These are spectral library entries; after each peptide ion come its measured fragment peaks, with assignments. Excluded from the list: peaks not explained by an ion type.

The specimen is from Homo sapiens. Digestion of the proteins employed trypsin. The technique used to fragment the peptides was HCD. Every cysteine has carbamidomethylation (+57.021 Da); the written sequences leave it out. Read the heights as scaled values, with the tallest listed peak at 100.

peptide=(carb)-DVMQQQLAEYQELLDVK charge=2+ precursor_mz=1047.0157
[1559.825, 7] [y_13-NH3] [1448.779, 5] [y_12] [1431.763, 7] [y_12-NH3] [1320.711, 16] [y_11] [1207.627, 21] [y_10] [1136.587, 18] [y_9]
[1007.543, 15] [y_8] [886.418, 8] [b_7] [844.485, 8] [y_7] [773.332, 9] [b_6] [716.418, 13] [y_6] [645.271, 10] [b_5]
[587.379, 21] [y_5] [550.218, 5] [internal EYQE] [534.257, 5] [internal YQEL] [517.210, 11] [b_4] [516.225, 8] [internal MQQQ] [499.200, 5] [b_4-H2O]
[474.291, 22] [y_4] [421.171, 15] [internal EYQ] [389.149, 40] [b_3] [388.165, 9] [internal MQQ] [385.185, 9] [internal QQQ] [371.139, 10] [b_3-H2O]
[370.210, 5] [internal QQL] [361.209, 27] [y_3] [361.155, 7] [a_3] [359.175, 5] [internal VMQ] [342.202, 5] [internal LLD] [292.130, 12] [internal YQ]
[260.106, 37] [internal MQ] [258.108, 100] [b_2] [257.124, 35] [internal QQ] [246.181, 41] [y_2] [240.098, 18] [b_2-H2O] [230.114, 10] [a_2]
[228.171, 5] [y_2-H2O] [147.113, 15] [y_1] [130.086, 9] [y_1-NH3] [129.102, 8] [y_1-H2O]
Estimated confidence: 0.99

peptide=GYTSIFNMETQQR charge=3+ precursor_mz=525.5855
[1053.489, 32] [y_8] [1036.462, 6] [y_8-NH3] [906.415, 21] [y_7] [889.395, 6] [y_7-NH3] [792.371, 38] [y_6] [661.332, 83] [y_5]
[643.323, 22] [y_5-H2O] [532.288, 100] [y_4] [504.248, 14] [b_5-H2O] [431.240, 28] [y_3] [322.142, 7] [b_3] [303.180, 8] [y_2]
[302.175, 4] [internal TSI] [286.152, 5] [y_2-NH3] [284.162, 18] [internal TSI-H2O] [262.121, 14] [internal FN] [221.094, 23] [b_2] [201.124, 4] [internal SI]
[193.099, 84] [a_2] [189.089, 5] [internal TS] [175.120, 23] [y_1] [173.130, 15] [internal SI-CO] [161.093, 5] [internal TS-CO] [136.077, 48] [Y immonium]
[120.082, 39] [F immonium]
Estimated confidence: 0.99